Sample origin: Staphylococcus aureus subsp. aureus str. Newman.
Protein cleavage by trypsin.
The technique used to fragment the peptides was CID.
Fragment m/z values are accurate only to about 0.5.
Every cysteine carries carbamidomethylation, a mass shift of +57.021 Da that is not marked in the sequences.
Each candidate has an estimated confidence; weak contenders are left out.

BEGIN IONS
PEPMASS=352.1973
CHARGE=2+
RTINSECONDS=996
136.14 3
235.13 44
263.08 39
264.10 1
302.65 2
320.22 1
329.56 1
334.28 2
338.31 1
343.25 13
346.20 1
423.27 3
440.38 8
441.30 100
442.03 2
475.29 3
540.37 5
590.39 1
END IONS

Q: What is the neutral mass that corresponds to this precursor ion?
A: The m/z less the proton mass (1.00728), all multiplied by 2, is 702.380 Da.

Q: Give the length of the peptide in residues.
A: 7 residues in total.

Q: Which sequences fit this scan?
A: YVGTAGK(+8)
Estimated confidence: very high

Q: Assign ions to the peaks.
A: 441.30 y5, 235.13 a2, 263.08 b2, 343.25 p-H2O 2+, 540.37 y6, 423.27 y5-H2O, 475.29 b5-NH3

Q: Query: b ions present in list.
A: b2.